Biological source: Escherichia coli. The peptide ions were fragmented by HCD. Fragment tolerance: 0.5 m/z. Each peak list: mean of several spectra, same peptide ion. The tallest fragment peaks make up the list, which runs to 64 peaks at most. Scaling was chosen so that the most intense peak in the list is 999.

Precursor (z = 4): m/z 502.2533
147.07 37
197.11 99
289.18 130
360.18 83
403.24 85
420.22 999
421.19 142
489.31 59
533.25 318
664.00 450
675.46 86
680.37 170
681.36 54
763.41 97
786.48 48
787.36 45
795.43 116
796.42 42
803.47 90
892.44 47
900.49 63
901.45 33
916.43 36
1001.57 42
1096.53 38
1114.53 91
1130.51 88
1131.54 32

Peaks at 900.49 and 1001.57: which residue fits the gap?
Gap 101.08: threonine (T), residue mass 101.05.

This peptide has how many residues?
A total of 17 residues.

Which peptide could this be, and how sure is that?
PVDVNTHHTLPDFIMNR (confident)

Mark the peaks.
b2 197.11, y2 289.18, y3-NH3 403.24, y3 420.22, y3 iso1 421.19, y4 533.25, b12 2+ 664.00, y5 680.37, y5 iso1 681.36, b7 763.41, y6 795.43, y6 iso1 796.42, y7 892.44, b8 900.49, b8 iso1 901.45, b16 2+ 916.43, b9 1001.57, b10-H2O 1096.53, b10 1114.53

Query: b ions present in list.
b2, b7, b8, b9, b10, b12 and b16.

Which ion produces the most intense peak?
Assignment for m/z 420.22: y3, i.e. the last 3 residues (MNR), charge 1+.

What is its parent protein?
Aconitate hydratase B (acnB, P36683), residues 451 to 467.

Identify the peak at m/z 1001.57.
That's b9 at m/z 1001.57, in other words the first 9 residues (PVDVNTHHT), charge 1+.